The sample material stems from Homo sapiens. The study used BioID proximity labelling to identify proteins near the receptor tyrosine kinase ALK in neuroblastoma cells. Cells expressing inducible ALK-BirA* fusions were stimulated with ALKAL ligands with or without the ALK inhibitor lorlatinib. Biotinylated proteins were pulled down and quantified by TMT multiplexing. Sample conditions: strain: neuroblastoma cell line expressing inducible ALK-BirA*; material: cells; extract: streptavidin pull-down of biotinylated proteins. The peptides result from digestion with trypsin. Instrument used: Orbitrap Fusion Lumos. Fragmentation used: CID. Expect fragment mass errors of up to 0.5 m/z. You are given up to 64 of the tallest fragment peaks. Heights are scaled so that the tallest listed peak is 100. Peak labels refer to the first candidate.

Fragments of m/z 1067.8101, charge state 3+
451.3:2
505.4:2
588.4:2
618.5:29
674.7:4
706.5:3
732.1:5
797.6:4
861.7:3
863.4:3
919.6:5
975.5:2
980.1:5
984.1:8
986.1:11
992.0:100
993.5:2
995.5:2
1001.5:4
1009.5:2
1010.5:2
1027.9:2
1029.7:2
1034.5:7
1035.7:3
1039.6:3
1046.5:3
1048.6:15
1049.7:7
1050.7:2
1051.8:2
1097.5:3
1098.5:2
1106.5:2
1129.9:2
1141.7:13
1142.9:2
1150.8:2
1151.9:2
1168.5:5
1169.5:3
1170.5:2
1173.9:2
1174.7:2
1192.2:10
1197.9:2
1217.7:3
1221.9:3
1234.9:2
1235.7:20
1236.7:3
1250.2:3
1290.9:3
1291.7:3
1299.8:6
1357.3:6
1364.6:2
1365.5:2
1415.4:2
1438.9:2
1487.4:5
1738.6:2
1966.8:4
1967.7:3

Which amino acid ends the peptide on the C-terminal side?
Lysine [K].

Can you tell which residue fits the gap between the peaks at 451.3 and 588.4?
Gap: 137.1 | Match: histidine (H) | Residue mass: 137.1

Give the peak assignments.
451.3 is y1+ +K[+304.2071] | 588.4 is y2+ +H | 1009.5 is y5+ +YEE | 797.6 is y10++ | 919.6 is y12++ +DE | 1048.6 is y14++ +EE | 1141.7 is y15++ +W | 1192.2 is y16++ +T | 1299.8 is y18++ +QS | 1357.3 is y19++ +D | 1438.9 is y20++ +Y | 1487.4 is y21++ +P | 992.0 is y21+++ | 1029.7 is y22+++ +L | 1106.5 is b9+ | 1364.6 is b11+ +EE | 1039.6 is y14-H2O++ | 986.1 is y21-H2O+++ | 618.5 is y7++ or b10++ | 984.1 is y13++ or b16++ | 1235.7 is y7+ or y17++

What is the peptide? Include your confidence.
DLPYDQSTWEEDEMNIPEYEEHK[+304.2071]
Confidence: very strong

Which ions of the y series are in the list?
y1, y2, y5, y10, y12, y14, y15, y16, y18, y19, y20, y21 and y22.

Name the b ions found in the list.
b9 and b11.